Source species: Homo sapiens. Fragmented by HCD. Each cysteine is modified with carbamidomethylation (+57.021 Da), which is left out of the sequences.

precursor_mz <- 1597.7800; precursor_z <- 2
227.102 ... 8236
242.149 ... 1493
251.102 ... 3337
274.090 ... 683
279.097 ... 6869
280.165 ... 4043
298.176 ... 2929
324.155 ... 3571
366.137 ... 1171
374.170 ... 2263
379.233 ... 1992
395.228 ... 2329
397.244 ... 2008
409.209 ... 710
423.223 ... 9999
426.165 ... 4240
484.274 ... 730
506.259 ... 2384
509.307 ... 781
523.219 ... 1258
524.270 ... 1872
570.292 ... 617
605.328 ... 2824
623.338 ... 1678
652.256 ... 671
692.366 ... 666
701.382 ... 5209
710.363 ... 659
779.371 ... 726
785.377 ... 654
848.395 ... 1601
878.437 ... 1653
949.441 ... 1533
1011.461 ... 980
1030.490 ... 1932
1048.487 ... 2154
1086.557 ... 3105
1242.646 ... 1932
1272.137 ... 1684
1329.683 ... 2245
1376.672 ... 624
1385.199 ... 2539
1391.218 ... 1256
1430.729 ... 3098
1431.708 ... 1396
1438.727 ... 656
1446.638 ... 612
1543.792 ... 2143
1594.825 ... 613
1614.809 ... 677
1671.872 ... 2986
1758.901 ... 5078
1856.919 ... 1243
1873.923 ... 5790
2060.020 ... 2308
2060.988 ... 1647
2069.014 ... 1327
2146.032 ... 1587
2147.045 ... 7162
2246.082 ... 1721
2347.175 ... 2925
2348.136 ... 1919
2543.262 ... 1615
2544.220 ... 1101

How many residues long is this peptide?
It has 30 residues.

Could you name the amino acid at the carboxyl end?
S, that is, serine.

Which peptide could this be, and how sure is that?
DYFPEPVTVSWN[Deamidated]SGALTSGVHTFPAVLQSS
Confidence: 0.90
Runners-up: none

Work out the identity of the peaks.
y7 (701.382) | y10 +HTF (1086.557) | y12 +GV (1242.646) | y13 +S (1329.683) | y14 +T (1430.729) | y15 +L (1543.792) | y17 +GA (1671.872) | y18 +S (1758.901) | y19 +N[Deamidated] (1873.923) | y20 +W (2060.020) | y20(2+) (1030.490) | y21 +S (2147.045) | y23 +TV (2347.175) | y25 +PV (2543.262) | y25(2+) (1272.137) | y27(2+) +PE (1385.199) | b2 +DY (279.097) | b3 +F (426.165) | b4 +P (523.219) | b5 +E (652.256) | b7 +PV (848.395) | b8 +T (949.441) | b9 +V (1048.487) | b21 (2246.082) | y19-17 (1856.919) | y27-17(2+) (1376.672) | a2 (251.102) | int(PE) (227.102) | int(LQ) (242.149) | int(PVT-18) (280.165) | int(PVT) (298.176) | int(PEP) (324.155) | int(FPE) (374.170) | int(PVTV) (397.244) | int(PEPV) (423.223) | int(PVTVS) (484.274) | int(PAVLQ) (509.307) | int(PEPVT) (524.270) | int(PEPVTV) (623.338)

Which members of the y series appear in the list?
y7, y10, y12, y13, y14, y15, y17, y18, y19, y20, y21, y23, y25 and y27.

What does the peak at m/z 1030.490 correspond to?
mz=1030.490; ion=y20(2+); description=the last 20 residues (WNSGALTSGVHTFPAVLQSS), charge 2+

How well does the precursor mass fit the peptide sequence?
Calculation gives m/z 1597.7695, hence an error of +6.6 ppm.

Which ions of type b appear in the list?
b2, b3, b4, b5, b7, b8, b9 and b21.